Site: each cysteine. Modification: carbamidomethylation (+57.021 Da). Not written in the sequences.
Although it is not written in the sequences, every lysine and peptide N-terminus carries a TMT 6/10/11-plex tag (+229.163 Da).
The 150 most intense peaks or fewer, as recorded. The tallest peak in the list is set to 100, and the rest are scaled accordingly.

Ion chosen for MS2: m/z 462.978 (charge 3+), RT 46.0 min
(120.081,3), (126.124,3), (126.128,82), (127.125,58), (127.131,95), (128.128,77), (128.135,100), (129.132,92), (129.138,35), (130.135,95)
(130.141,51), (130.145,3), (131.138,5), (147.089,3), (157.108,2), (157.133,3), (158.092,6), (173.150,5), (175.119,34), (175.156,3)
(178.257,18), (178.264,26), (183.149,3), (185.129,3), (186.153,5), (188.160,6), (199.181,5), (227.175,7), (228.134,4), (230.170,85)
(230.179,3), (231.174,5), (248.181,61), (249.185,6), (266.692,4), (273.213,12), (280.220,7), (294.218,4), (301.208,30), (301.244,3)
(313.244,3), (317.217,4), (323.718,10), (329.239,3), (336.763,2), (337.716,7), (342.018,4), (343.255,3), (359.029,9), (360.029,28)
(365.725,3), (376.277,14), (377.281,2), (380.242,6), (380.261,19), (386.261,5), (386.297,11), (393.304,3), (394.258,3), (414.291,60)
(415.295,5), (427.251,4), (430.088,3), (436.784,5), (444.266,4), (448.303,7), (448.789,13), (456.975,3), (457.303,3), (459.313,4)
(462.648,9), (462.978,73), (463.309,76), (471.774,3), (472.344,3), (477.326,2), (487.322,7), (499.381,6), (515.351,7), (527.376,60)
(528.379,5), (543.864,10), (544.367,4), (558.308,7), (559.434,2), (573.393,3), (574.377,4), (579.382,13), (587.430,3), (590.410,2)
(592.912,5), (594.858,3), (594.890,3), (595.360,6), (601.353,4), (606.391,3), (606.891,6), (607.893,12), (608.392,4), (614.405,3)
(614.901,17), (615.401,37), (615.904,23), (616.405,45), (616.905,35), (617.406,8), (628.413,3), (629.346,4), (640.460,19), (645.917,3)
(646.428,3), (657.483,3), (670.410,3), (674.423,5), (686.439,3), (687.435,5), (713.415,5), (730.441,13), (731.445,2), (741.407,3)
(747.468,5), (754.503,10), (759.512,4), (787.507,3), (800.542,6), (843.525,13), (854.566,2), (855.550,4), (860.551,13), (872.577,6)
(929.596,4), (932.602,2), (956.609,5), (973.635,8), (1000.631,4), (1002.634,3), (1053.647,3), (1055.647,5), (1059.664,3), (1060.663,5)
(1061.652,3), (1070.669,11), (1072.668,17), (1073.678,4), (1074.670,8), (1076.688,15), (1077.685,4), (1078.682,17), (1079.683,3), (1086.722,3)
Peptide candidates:
- AILLNTKR 99%
Share of listed intensity explained: 63% | Cleavages seen: 7 of 7 | Stretches of unproven order: none
What each peak is: y1 at 175.119 | y2^2 at 266.692 | y3^2 at 317.217 | y4 at 747.468 | y5 at 860.551 | y6 at 973.635 | y6^2 at 487.322 | y7 at 1086.722 | y7^2 at 543.864 | b1 at 301.208 | b2 at 414.291 | b3 at 527.376 | b4 at 640.460 | b5 at 754.503 | b6 at 855.550 | y1-H2O at 157.108 | y1-NH3 at 158.092 | y2-NH3 at 515.351 | y4-NH3 at 730.441 | y4-NH3^2 at 365.725 | y5-NH3 at 843.525 | y6-NH3 at 956.609 | a1 at 273.213 | a2 at 386.297 | a3 at 499.381 | prec-H2O^3 at 456.975 | prec-NH3^3 at 457.303 | prec^3 at 462.978 | internal-LNTK at 686.439 | whole tag at 230.170 | reporter ion at 126.124 | reporter ion at 126.128 | reporter ion at 127.125 | reporter ion at 127.131 | reporter ion at 128.128 | reporter ion at 128.135 | reporter ion at 129.132 | reporter ion at 129.138 | reporter ion at 130.135 | reporter ion at 130.141 | reporter ion at 130.145 | reporter ion at 131.138 | whole tag isotope at 231.174 | b2 isotope at 415.295 | prec^3 isotope at 463.309 | b3 isotope at 528.379 | y7^2 isotope at 544.367 | y4-NH3 isotope at 731.445

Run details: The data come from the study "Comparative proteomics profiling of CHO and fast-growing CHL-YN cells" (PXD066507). Sample organism: Cricetulus griseus. Recorded for this sample: tmt channels: CHO-K1-IgG cells, CHL-YN-IgG cells, lung tissue (triplicates); fraction: 23. Protease for the digest: trypsin. Fragment spectra were generated by HCD and measured on Orbitrap Fusion Lumos.